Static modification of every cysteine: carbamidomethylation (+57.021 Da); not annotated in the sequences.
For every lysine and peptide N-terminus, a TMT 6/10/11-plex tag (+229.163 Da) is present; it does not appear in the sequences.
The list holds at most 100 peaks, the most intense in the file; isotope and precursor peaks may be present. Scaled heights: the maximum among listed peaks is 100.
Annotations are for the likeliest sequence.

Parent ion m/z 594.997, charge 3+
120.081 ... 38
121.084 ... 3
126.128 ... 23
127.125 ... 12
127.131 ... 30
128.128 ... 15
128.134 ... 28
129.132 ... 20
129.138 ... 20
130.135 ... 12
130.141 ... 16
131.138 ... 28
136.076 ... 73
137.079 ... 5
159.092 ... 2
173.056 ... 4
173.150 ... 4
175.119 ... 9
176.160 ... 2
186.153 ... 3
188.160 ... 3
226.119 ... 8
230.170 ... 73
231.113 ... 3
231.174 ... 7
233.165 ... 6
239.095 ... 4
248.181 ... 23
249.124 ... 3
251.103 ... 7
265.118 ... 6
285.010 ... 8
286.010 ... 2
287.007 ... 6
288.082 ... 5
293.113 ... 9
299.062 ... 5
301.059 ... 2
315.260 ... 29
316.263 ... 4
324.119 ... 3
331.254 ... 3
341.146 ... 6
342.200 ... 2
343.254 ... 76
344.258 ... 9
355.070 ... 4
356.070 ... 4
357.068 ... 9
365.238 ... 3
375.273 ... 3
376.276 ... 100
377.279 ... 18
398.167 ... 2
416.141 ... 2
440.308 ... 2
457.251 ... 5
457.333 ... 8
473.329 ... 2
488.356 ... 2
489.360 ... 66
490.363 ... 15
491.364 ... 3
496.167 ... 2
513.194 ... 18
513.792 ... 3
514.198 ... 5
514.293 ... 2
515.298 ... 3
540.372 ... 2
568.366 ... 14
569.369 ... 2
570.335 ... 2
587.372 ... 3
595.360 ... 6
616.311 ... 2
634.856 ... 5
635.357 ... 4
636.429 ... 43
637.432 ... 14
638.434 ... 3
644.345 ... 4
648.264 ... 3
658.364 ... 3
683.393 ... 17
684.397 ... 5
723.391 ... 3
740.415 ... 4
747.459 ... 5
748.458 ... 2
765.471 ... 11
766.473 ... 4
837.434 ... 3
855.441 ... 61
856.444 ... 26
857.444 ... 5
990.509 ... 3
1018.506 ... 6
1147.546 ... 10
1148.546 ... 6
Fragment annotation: 376.276: y(1) +K, 489.360: y(2) +L, 636.429: y(3) +F, 765.471: y(4) +E, 343.254: b(1) +I, 440.308: b(2) +P, 568.366: b(3) +Q, 683.393: b(4) +D, 740.415: b(5) +G, 855.441: b(6) +D, 1018.506: b(7) +Y, 1147.546: b(8) +E, 747.459: y(4)-H2O, 723.391: b(5)-NH3, 837.434: b(6)-H2O, 315.260: a(1), 540.372: a(3), 990.509: a(7), 173.056: DG internal, 226.119: PQ internal, 265.118: YE-CO internal, 288.082: DGD internal, 293.113: YE internal, 341.146: PQD internal, 398.167: PQDG internal, 416.141: QDGD internal, 513.194: PQDGD internal, 120.081: imm. F, 136.076: imm. Y, 230.170: whole tag, 126.128: reporter, 127.125: reporter, 127.131: reporter, 128.128: reporter, 128.134: reporter, 129.132: reporter, 129.138: reporter, 130.135: reporter, 130.141: reporter, 131.138: reporter, 121.084: imm. F+i, 137.079: imm. Y+i, 231.174: whole tag+i, 316.263: a(1)+i, 344.258: b(1)+i, 377.279: y(1)+i, 490.363: y(2)+i, 491.364: y(2)+2i, 514.198: PQDGD internal+i, 569.369: b(3)+i, 637.432: y(3)+i, 638.434: y(3)+2i, 684.397: b(4)+i, 748.458: y(4)-H2O+i, 766.473: y(4)+i, 856.444: b(6)+i, 857.444: b(6)+2i, 1148.546: b(8)+i
ID: IPQDGDYEFLK [99%]
Mods: only the fixed ones
Chemical formula: C77[13C]8H129N15[15N]2O24
Calculated monoisotopic mass: 1781.9605 Da
Explained intensity: 85%
Bond coverage: 10 of 10
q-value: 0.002
Protein match: Serine/threonine-protein kinase 4 (STK4, Q13043)
Species: Homo sapiens

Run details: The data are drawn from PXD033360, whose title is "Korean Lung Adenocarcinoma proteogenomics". Source organism: Homo sapiens. The sample: material: lung tissue; clinical group: never-smoker lung adenocarcinoma without EGFR or ALK alteration; extract: tryptic peptides, high-pH reversed-phase fraction, global proteome; fraction: 14. Digestion was done with trypsin. The measurements used Q Exactive as the mass spectrometer and HCD for fragmentation.